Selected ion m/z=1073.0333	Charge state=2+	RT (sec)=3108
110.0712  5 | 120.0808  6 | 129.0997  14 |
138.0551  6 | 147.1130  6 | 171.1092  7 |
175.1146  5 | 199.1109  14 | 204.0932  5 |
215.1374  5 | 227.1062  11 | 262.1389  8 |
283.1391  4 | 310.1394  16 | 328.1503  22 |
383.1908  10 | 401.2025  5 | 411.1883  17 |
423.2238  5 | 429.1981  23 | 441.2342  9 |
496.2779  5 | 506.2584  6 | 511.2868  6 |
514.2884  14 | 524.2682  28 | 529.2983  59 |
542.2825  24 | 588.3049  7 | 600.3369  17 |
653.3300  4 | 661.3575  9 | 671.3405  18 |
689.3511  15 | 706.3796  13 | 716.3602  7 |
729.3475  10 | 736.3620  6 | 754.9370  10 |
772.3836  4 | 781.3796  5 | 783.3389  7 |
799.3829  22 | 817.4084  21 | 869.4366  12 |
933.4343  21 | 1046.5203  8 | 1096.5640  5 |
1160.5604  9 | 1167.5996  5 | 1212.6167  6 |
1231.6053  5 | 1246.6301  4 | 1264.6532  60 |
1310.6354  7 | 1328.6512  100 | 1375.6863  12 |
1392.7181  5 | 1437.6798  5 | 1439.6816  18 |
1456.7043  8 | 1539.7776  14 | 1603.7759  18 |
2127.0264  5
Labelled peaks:
* 120.08 = Imm-F
* 147.11 = y1
* 215.14 = internal TL
* 262.14 = y2
* 310.14 = b3-H2O
* 328.15 = b3
* 383.19 = internal PGID
* 401.20 = a4
* 411.19 = b4-H2O
* 429.20 = b4
* 441.23 = internal PETL
* 511.29 = y5-H2O
* 514.29 = a5
* 524.27 = b5-H2O
* 529.30 = y5
* 542.28 = b5
* 588.30 = internal PETLF
* 600.34 = y6
* 661.36 = a6
* 671.34 = b6-H2O
* 689.35 = b6
* 716.36 = internal PETLFQ
* 817.41 = b7
* 1231.61 = y12
* 1310.64 = y13-H2O
* 1328.65 = y13
* 1439.68 = y14-NH3
* 1456.70 = y14
* 1603.78 = y15
Candidate sequences:
  TPETLFQPSNIGMEAPGIDK: very high
Molecular formula: C94H149N23O32S
Calculated monoisotopic mass: 2144.0460 Da
Precursor mass error: +2.8 ppm
Intensity explained: 60%
Cleavages seen: 10 of 19
Neutral mass: 2144.052 Da
Stretches of unproven order: T1-E3, S9-E14, P16-I18

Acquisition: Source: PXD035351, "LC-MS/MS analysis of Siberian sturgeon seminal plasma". In terms of species, the sample is from Acipenser baerii. Recorded for this sample: material: seminal plasma; treatment: LH-RH injection. Cleaved with trypsin. Instrument for these spectra: Orbitrap Exploris 480.